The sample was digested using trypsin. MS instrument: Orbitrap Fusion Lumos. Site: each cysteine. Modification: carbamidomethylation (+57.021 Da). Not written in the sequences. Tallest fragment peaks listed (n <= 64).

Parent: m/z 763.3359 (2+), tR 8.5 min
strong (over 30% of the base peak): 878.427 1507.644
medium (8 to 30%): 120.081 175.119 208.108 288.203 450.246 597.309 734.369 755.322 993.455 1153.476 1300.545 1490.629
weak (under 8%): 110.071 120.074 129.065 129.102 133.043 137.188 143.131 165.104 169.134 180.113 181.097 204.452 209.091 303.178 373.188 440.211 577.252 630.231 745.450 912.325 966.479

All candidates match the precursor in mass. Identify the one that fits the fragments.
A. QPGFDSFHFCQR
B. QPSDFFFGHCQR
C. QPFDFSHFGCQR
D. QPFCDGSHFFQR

Answer D: QPFCDGSHFFQR. The b and y ions that match come to 3 for A, 3 for B, 6 for C and 11 for D.

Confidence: 99%
Ion assignments:
- 175.119: y1 +R
- 303.178: y2 +Q
- 450.246: y3 +F
- 597.309: y4 +F
- 734.369: y5 +H
- 878.427: y7 +GS
- 993.455: y8 +D
- 1153.476: y9 +C
- 577.252: y9^2
- 1300.545: y10 +F
- 373.188: b3 +QPF
- 208.108: b2-18
- 209.091: b2-17
- 630.231: b5-18
- 912.325: b8-17
- 110.071: immonium H
- 120.081: immonium F
- 133.043: immonium C(cam)